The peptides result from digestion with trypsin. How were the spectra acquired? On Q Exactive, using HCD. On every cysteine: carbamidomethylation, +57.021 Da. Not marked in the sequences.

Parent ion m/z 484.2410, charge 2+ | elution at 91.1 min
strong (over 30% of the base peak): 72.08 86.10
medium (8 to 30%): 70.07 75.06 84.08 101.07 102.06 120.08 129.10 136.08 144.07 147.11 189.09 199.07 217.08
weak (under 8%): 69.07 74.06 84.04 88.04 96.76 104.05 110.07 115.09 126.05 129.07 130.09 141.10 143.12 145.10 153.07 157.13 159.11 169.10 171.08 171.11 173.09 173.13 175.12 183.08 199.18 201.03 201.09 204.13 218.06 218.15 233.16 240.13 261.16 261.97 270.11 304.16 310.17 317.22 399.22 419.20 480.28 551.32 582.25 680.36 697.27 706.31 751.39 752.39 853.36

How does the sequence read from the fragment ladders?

Neutral mass 966.467 Da (precursor m/z 484.2410, 2+).

y series (read from the C-terminus; start 19.018, water plus a proton):
y1 147.11: +128.09 = K
y2 204.13: +57.02 = G
y3 317.22: +113.09 = L/I
y4 480.28: +163.06 = Y
y5 551.32: +71.04 = A
y6 680.36: +129.04 = E
y7 751.39: +71.03 = A
The last y ion falls 216.08 short of MH+, which corresponds to possibly D + T, or E + S

Sequence with mass gaps: [216.08 Da]AEAYLGK. L stands for leucine or isoleucine, which have the same mass.

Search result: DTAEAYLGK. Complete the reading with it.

- DT: calculated 216.075, observed 216.08
Peptide mass: 966.466 Da (calculated).

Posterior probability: 0.99
Fragment matches:
86.10	L/I immonium
129.10	y1-H2O
84.08	K-NH3 immonium
189.09	a2
136.08	Y immonium
147.11	y1
217.08	b2
199.07	b2-H2O
102.06	E immonium
84.04	E-H2O immonium
74.06	T immonium
204.13	y2
130.09	y1-NH3
551.32	y5
317.22	y3
270.11	b3-H2O
680.36	y6
88.04	a1
751.39	y7
480.28	y4